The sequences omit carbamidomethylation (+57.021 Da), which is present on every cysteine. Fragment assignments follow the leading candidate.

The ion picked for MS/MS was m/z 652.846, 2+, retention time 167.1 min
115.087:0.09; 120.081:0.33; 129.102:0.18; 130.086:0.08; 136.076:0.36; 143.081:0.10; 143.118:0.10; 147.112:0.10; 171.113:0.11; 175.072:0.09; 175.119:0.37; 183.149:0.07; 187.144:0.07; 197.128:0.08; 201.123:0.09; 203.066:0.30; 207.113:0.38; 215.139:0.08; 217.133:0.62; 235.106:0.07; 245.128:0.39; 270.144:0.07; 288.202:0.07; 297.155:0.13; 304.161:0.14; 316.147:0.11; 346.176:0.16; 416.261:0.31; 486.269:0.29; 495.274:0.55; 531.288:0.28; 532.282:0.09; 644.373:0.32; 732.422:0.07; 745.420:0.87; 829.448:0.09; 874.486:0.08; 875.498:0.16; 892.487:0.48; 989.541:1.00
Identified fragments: y1 at 175.12, y2 at 288.20, y3 at 416.26, y4 at 531.29, y5 at 644.37, y6 at 745.42, y7 at 892.49, y8 at 989.54, y8^2 at 495.27, b2 at 203.07, b3 at 316.15, y8-H2O^2 at 486.27, a2 at 175.07, int(TL-CO) at 187.14, int(TL-H2O) at 197.13, int(TL) at 215.14, int(PF-CO) at 217.13, int(PF) at 245.13, int(PFT) at 346.18, imm F at 120.08
Likeliest peptide: SDLPFTLDQLR, good
PTMs: none; Monoisotopic mass: 1303.6772 Da; Matched intensity: 73%; Cleavages seen: 9 of 10; Measured neutral mass: 1303.677 Da; Stretches of unproven order: S1-D2

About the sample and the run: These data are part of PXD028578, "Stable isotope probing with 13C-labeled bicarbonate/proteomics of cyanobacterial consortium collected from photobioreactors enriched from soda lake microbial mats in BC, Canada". Sample conditions: organism: cyanobacterial consortium (Candidatus Phormidium alkaliphilum with heterotrophic bacteria); material: cell pellet; treatment: 13C-bicarbonate (2% 13C); setting: stirred photobioreactor, 16:8 h light:dark. The digesting enzyme was trypsin. Mass spectrometer Q Exactive, fragmentation HCD.